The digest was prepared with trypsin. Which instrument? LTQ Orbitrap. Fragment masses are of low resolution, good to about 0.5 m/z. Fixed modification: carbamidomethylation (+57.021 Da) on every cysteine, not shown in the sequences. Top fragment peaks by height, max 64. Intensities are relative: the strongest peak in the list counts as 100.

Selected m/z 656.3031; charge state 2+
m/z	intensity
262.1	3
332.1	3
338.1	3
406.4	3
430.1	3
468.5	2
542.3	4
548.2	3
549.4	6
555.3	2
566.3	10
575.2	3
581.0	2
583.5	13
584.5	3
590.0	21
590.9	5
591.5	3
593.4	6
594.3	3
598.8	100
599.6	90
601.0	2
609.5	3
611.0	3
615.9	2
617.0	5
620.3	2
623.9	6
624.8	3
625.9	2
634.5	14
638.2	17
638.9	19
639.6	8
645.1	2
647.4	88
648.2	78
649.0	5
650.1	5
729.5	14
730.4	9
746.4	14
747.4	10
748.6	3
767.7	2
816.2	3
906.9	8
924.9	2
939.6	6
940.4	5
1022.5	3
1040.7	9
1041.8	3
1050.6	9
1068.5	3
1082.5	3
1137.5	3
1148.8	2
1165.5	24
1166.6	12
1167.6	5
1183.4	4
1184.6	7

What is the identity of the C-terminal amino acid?
Lysine (K)

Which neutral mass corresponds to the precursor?
With 1.00728 as the proton mass, (m/z − 1.00728) × 2 = 1310.592 Da.

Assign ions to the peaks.
y4 at 406.4, y5-NH3 at 549.4, y5 at 566.3, b5 at 583.5, b5 iso1 at 584.5, y10-H2O++ at 590.0, y10++ at 598.8, precursor-H2O++ at 647.4, y6 at 729.5, b6 at 746.4, y8 at 939.6, y9 at 1040.7, y9 iso1 at 1041.8, b9 at 1050.6, b10 at 1165.5, b10 iso1 at 1166.6

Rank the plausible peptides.
DRTPLYCGSDK - 99%

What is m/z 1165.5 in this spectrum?
You are looking at b10 at m/z 1165.5, which corresponds to the first 10 residues (DRTPLYCGSD), charge 1+.

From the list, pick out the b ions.
b5, b6, b9 and b10.

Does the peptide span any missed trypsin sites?
Yes, 1: after R2.